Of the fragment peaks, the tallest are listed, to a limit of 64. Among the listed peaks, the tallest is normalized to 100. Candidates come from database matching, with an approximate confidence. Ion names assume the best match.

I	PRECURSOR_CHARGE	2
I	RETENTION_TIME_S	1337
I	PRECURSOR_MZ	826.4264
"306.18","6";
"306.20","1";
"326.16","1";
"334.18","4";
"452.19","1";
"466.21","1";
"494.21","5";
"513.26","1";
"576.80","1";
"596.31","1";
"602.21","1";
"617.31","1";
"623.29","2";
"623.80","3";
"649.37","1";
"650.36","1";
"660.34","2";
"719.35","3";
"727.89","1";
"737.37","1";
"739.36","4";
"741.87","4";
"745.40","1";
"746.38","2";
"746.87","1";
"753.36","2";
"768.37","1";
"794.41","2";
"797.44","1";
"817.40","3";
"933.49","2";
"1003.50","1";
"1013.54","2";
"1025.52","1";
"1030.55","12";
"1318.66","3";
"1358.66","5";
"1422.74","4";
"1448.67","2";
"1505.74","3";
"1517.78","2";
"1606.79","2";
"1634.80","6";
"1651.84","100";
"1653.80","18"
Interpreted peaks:
306.18  a2
334.18  b2
452.19  int(YC[+57.0215]K)
466.21  a3
494.21  b3
623.29  b9(2+)
623.80  b9(2+) 13C
649.37  y5
719.35  b5
737.37  int(PHFNQL)
753.36  b11(2+)
933.49  y7
1003.50  b7
1013.54  y8-NH3
1030.55  y8
1318.66  y10
1358.66  b10
1505.74  b11
1651.84  precursor
Best hit: [+57.0215]-IYC[+57.0215]KPHFNQLFK, probability 0.65; or none of these, probability 0.35

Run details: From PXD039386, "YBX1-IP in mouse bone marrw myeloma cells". The analysed material came from Mus musculus. Sample conditions: material: bone marrow myeloma cells; treatment: immunoprecipitation with anti-YBX1 antibody; extract: YBX1 immunoprecipitate, in-gel trypsin digest. The protein sample was treated with trypsin for digestion. Fragmentation was carried out by CID, with Q Exactive HF as the instrument.